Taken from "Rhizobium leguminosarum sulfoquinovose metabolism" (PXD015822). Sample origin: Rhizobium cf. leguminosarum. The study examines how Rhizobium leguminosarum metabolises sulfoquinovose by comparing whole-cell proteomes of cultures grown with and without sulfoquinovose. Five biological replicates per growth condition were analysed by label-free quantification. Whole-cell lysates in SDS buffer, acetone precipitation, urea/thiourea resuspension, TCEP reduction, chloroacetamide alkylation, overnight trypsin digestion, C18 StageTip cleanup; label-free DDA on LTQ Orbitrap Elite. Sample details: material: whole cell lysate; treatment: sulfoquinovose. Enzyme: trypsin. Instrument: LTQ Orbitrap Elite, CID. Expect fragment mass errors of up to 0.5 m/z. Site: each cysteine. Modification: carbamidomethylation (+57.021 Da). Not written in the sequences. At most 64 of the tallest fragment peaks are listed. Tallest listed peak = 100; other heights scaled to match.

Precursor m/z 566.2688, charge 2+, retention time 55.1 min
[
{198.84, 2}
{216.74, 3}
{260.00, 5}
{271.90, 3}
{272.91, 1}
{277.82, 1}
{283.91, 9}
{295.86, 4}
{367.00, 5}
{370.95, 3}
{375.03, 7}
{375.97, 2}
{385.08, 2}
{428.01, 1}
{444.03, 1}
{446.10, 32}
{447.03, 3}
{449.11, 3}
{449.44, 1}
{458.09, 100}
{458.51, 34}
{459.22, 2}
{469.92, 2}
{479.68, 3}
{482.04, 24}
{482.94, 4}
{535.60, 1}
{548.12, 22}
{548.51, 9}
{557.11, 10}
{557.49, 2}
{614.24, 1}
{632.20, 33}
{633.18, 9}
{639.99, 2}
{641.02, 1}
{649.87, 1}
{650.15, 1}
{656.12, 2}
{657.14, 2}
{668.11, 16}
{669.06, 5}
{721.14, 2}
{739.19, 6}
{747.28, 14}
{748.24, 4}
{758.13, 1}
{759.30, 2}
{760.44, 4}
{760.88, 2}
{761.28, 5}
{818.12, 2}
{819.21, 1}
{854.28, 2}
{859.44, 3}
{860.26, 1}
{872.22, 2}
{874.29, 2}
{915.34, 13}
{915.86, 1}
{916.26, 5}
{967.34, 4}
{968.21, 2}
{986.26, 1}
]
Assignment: ESPADWADLK
Confidence: 99%
Next best: none close
Chemical formula: C50H74N12O18
Theoretical neutral mass: 1130.5244 Da
Precursor error: -1.2 ppm
Share of listed intensity explained: 68%
Bonds covered: 6 of 9
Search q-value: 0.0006
Measured neutral mass: 1130.523 Da
Explained peaks: 260.00 -> y2; 295.86 -> b3-H2O; 367.00 -> b4-H2O; 375.03 -> y3; 375.97 -> y3 M+1; 446.10 -> y4; 447.03 -> y4 M+1; 449.11 -> y8-H2O++; 458.09 -> y8++; 482.04 -> b5-H2O; 482.94 -> b5-H2O M+1; 557.11 -> precursor-H2O++; 632.20 -> y5; 633.18 -> y5 M+1; 668.11 -> b6-H2O; 669.06 -> b6-H2O M+1; 739.19 -> b7-H2O; 747.28 -> y6; 748.24 -> y6 M+1; 854.28 -> b8-H2O; 872.22 -> b8; 915.34 -> y8; 967.34 -> b9-H2O; 968.21 -> b9-H2O M+1